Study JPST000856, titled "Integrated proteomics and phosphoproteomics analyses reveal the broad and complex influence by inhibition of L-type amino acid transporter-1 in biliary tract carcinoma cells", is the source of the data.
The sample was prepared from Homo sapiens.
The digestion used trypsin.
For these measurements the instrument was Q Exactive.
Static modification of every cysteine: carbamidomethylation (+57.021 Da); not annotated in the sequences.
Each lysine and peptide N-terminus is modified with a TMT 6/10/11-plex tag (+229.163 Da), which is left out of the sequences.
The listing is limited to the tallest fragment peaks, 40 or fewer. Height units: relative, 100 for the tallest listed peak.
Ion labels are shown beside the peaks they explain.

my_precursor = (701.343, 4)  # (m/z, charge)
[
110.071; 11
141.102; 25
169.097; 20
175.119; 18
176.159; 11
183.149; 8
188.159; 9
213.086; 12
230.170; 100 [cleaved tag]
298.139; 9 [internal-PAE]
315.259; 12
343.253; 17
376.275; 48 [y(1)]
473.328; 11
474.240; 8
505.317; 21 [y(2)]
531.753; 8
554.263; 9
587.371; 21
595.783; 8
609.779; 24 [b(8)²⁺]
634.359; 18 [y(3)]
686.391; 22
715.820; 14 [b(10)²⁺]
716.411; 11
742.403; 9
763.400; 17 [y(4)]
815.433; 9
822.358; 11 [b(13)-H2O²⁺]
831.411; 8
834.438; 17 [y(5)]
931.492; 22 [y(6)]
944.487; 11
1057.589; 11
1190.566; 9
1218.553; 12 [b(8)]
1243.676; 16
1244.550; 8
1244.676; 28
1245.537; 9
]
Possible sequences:
* RSEACPCQPDSGSPLPAEEEK, 0.90
Elemental formula: C110[13C]8H190N30[15N]2O42S2
Calculated mass: 2801.3366 Da
Matched intensity: 47%
Backbone bonds with an ion: 8 of 20
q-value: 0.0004
From protein: Protein scribble homolog (SCRIB, Q14160)
Location: 492-512
Neutral mass: 2801.343 Da
Another precursor seems to contribute: IVEDEPNK, 2+, precursor 701.40. Ions: y(3) 587.371, b(4) 686.391, y(4) 716.411, b(5) 815.433